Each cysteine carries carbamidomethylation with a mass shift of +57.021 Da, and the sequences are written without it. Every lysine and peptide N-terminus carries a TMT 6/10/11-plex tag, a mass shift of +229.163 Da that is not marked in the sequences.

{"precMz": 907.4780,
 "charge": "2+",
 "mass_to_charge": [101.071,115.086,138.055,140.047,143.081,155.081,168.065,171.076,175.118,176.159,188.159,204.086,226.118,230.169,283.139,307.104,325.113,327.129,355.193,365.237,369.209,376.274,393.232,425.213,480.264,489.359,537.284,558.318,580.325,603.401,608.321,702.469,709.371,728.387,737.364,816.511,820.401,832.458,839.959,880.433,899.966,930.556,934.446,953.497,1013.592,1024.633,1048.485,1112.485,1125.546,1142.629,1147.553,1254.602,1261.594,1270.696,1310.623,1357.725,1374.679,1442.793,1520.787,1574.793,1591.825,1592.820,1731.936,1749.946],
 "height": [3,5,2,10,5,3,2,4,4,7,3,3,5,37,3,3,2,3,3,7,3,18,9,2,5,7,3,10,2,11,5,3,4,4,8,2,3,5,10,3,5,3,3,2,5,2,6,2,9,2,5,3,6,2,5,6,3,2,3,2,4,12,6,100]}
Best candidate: YSGAEM[Oxidation]NNVNIK
How sure: confident, 99%
Modifications: oxidation on M6; Elemental formula: C72[13C]8H130N18[15N]2O25S; Error: -1.7 ppm; Backbone bonds with an ion: 11 of 11; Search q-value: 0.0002; Protein: Collagen alpha-3(VI) chain (NEMVEDRAFT_v1g213152, A7SJB7); Position in protein: 6-17; Species: Nematostella vectensis; Neutral mass: 1812.941 Da
Fragment assignments:
ion	m/z
whole tag	230.169
a1	365.237
y1	376.274
b1	393.232
b2	480.264
y2	489.359
b3	537.284
a4	580.325
y3	603.401
b4	608.321
y4	702.469
a5	709.371
b5	737.364
y5	816.511
b6-CH4SO	820.401
y6	930.556
b7-CH4SO	934.446
y7-CH4SO	1013.592
b8-CH4SO	1048.485
b8	1112.485
y8-CH4SO	1142.629
b9-CH4SO	1147.553
b10-CH4SO	1261.594
y10-CH4SO	1270.696
y11-CH4SO	1357.725
b11-CH4SO	1374.679

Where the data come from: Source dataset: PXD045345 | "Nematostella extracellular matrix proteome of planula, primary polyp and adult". Sample: Nematostella vectensis. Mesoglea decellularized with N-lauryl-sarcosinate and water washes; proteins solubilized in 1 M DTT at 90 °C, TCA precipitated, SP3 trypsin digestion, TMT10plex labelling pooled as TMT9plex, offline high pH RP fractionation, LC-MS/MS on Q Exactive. Conditions of this sample: material: decellularized mesoglea (extracellular matrix). Proteolytic enzyme: trypsin. The instrument was Q Exactive.